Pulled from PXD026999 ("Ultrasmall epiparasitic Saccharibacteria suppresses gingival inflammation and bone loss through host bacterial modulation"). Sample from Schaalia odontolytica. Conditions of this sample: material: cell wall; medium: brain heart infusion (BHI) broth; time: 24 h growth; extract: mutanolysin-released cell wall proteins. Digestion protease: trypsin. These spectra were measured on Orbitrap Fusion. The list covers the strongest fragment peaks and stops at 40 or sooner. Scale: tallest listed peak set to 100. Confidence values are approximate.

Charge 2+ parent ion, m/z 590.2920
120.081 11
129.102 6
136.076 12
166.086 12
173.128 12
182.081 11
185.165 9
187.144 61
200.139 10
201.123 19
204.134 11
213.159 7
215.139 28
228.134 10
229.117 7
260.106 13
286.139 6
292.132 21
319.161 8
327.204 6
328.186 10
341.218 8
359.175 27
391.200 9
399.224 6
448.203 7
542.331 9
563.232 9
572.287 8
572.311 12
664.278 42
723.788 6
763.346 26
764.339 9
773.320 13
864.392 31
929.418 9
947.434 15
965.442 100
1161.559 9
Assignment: TLTTVTDEN[Deamidated]GK
Certainty: 0.99
Modifications: deamidation on N9; Chemical formula: C48H82N12O22; Theoretical neutral mass: 1178.5667 Da; Explained intensity: 59%; Neutral mass: 1178.569 Da
Explained peaks: 965.442 = y9+, 187.144 = a2+, 664.278 = y6+, 864.392 = y8+, 215.139 = b2+, 763.346 = y7+, 201.123 = internal-TV, 947.434 = y9-H2O+, 173.128 = internal-TV-CO, 204.134 = y2+, 563.232 = y5+, 319.161 = y3+, 448.203 = y4+, 129.102 = y1-H2O+, 399.224 = b4-H2O+